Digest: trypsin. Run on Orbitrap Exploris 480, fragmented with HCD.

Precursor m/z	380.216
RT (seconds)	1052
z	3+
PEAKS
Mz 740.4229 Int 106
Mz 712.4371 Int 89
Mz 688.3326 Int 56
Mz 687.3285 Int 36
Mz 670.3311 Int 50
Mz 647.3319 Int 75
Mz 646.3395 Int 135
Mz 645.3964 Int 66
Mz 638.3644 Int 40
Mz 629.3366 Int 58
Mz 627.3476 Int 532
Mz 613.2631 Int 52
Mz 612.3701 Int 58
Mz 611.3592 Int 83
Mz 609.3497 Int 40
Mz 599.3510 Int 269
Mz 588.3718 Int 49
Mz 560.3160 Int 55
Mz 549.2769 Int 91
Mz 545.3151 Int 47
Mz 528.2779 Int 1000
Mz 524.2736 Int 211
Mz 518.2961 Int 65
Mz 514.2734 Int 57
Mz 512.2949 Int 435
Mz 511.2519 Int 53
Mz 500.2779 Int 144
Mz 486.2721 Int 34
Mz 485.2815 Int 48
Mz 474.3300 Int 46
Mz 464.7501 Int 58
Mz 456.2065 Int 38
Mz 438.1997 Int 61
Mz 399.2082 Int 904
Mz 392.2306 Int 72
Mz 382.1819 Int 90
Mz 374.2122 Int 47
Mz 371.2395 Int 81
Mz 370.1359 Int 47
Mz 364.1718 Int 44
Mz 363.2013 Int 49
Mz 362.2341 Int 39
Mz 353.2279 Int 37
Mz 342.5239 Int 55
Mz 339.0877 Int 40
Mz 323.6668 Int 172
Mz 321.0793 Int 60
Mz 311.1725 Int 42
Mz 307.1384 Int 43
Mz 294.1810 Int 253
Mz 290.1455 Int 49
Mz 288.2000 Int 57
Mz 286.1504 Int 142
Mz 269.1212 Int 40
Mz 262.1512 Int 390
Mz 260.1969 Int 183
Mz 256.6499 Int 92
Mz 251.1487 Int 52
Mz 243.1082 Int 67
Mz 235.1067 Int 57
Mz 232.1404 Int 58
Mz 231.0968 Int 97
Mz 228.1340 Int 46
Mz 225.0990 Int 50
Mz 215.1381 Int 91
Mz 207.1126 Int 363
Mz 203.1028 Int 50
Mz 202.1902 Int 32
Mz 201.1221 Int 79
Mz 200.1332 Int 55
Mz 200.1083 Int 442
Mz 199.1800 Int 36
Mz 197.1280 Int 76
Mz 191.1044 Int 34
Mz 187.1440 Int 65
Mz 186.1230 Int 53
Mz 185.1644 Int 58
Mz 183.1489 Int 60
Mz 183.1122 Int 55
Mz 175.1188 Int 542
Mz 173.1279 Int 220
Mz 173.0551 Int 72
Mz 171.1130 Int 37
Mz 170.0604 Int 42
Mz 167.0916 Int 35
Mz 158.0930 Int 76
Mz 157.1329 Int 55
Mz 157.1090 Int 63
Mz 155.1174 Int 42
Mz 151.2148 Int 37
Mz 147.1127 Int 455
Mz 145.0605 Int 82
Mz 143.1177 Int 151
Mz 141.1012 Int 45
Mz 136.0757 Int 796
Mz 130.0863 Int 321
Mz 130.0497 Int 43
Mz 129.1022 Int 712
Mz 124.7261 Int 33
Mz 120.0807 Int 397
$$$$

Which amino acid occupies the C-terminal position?
Arginine, symbol R.

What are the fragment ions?
y1 +R 175.1188, y2 +S 262.1512, y3 +H 399.2082, y3++ 200.1083, y4 +I 512.2949, y4++ 256.6499, y5 +V 611.3592, b2 +RE 286.1504, b4 +LE 528.2779, b5 +V 627.3476, b6 +I 740.4229, y1-H2O 157.1090, y1-NH3 158.0930, y3-NH3 382.1819, y3-H2O++ 191.1044, b2-NH3 269.1212, b4-NH3 511.2519, a3 371.2395, a5 599.3510, a6 712.4371, precursor-H2O+++ 374.2122

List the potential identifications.
RELEVIHSR (confident)

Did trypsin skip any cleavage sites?
The chain stayed uncut after R1, which makes 1.